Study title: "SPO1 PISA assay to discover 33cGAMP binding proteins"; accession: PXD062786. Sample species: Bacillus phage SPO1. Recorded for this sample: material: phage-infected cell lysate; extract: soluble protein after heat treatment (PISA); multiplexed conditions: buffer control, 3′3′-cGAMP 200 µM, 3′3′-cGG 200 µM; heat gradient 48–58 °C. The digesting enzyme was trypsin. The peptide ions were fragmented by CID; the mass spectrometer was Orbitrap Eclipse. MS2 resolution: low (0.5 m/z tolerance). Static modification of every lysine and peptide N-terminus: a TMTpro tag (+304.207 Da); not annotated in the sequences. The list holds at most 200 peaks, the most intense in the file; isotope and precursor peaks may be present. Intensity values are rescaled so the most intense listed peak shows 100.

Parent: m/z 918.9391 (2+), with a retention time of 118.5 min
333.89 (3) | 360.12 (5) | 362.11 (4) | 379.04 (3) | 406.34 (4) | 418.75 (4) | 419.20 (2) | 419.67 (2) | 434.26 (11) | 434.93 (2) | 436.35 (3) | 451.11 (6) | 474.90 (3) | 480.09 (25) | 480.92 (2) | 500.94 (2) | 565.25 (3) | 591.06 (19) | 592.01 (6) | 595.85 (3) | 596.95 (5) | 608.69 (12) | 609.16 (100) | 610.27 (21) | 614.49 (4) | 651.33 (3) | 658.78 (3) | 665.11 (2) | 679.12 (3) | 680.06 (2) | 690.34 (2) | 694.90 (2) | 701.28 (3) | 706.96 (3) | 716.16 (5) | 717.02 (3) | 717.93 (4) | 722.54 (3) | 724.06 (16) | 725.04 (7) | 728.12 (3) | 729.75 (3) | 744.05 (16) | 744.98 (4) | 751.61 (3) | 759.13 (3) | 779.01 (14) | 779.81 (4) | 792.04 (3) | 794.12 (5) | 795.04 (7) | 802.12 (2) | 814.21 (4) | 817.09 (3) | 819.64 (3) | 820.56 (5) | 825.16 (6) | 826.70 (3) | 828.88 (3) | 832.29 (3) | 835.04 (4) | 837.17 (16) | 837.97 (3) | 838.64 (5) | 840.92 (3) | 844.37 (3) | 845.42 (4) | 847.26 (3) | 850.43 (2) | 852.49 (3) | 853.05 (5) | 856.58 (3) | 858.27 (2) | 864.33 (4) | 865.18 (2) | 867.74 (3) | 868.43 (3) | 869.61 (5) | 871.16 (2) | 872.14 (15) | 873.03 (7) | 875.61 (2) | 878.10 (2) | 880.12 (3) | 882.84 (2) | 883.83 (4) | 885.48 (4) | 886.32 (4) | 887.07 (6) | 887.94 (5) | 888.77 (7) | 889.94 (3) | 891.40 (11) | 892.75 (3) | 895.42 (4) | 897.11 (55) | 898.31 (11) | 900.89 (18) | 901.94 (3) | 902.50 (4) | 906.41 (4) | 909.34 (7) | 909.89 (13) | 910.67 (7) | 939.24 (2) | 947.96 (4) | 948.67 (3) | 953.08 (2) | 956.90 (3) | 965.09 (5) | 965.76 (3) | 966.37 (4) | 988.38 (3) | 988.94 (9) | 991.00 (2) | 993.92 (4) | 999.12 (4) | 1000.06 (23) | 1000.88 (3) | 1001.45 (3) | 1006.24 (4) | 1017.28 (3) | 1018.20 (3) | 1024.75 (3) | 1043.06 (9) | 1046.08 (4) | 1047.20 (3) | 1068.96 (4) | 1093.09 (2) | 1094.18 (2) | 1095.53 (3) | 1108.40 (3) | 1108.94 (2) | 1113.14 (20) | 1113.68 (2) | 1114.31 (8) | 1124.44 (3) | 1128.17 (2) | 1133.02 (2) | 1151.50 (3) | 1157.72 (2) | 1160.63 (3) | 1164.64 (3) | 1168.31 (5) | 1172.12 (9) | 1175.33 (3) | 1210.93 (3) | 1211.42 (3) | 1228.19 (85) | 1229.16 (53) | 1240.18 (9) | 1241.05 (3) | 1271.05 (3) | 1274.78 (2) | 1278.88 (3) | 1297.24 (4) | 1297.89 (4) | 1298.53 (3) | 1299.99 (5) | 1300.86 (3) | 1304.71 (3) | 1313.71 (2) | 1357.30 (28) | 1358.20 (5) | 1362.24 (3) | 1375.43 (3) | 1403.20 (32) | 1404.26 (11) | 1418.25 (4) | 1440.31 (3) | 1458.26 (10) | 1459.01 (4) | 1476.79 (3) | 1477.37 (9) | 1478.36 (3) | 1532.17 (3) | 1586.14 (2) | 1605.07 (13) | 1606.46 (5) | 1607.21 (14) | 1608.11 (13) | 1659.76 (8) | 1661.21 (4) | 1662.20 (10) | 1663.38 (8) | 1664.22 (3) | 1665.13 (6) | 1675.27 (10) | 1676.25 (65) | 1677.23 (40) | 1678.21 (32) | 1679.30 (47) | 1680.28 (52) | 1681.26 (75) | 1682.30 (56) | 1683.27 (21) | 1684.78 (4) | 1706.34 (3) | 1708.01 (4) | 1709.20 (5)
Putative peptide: EM[Dioxidation]FQQIDETFGR
Estimated confidence: high
Modifications: dioxidation on M2; Elemental formula: C73[13C]7H122N18[15N]2O27S; Calculated monoisotopic mass: 1835.8685 Da; Mass error: -2.6 ppm; Bond coverage: 9 of 11; Order not fixed by the main ion series: F10-R12
Fragment assignments:
mz,ion
379.04,y3
480.09,y4
609.16,y5
724.06,y6
837.17,y7
965.09,y8
1240.18,y10
1403.20,y11
434.26,b1
596.95,b2
744.05,b3
872.14,b4
1000.06,b5
1113.14,b6
1228.19,b7
1357.30,b8
1458.26,b9
591.06,y5-H2O
716.16,a3
909.89,precursor-H2O++
480.92,y4 isotope
610.27,y5 isotope
725.04,y6 isotope
744.98,b3 isotope
837.97,y7 isotope
873.03,b4 isotope
1000.88,b5 isotope
1229.16,b7 isotope
1241.05,y10 isotope
1358.20,b8 isotope
1404.26,y11 isotope